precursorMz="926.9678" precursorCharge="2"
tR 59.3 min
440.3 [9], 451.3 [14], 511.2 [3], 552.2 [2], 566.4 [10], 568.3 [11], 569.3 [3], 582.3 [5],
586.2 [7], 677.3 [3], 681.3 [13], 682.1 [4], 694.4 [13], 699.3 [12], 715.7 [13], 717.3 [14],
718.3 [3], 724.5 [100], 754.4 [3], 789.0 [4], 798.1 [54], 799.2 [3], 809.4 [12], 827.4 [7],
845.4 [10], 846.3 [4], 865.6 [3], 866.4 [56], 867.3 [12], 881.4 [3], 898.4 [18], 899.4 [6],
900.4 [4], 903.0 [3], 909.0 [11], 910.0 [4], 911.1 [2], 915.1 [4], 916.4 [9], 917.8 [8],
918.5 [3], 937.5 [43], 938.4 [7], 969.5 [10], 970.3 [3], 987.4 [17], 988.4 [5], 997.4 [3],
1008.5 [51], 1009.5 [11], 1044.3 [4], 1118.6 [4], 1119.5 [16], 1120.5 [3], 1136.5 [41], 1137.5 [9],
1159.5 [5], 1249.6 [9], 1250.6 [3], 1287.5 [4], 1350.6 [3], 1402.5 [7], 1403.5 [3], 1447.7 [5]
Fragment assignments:
y1 451.3
y2 566.4
b5-H2O 586.2
y3-NH3 677.3
y3 694.4
b6-H2O 699.3
b6 717.3
b6 isotope 718.3
y11²⁺ 724.5
y12²⁺ 798.1
y4 809.4
b7-H2O 827.4
b7 845.4
b7 isotope 846.3
y5 866.4
y5 isotope 867.3
b8-H2O 898.4
b8 916.4
parent-H2O²⁺ 917.8
y6 937.5
y6 isotope 938.4
b9-H2O 969.5
b9 987.4
b9 isotope 988.4
y7 1008.5
y7 isotope 1009.5
y8-H2O 1118.6
y8-NH3 1119.5
y8-NH3 isotope 1120.5
y8 1136.5
y8 isotope 1137.5
b11 1159.5
y9 1249.6
y9 isotope 1250.6
b12 1287.5
y10 1350.6
b13 1402.5
b13 isotope 1403.5
y11 1447.7
Call: EEFPTLQAAGDQDK[TMTpro] (99%)
PTMs: a TMTpro tag on K14
Molecular formula: C74[13C]7H126N18[15N]2O29
Theoretical neutral mass: 1851.9175 Da
Bonds covered: 12 of 13
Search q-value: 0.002
Taxon: Homo sapiens
Observed mass: 1851.921 Da

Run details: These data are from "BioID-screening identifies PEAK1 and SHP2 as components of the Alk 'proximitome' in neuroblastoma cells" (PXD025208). Taxon: Homo sapiens. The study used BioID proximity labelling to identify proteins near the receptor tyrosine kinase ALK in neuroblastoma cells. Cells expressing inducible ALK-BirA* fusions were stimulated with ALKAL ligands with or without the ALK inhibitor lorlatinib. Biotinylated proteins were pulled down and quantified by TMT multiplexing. Experimental condition: strain: neuroblastoma cell line expressing inducible ALK-BirA*; material: cells; extract: streptavidin pull-down of biotinylated proteins. Cleavage enzyme: trypsin. Mass spectrometer Orbitrap Fusion Lumos, fragmentation CID. Fragment masses are of low resolution, good to about 0.5 m/z.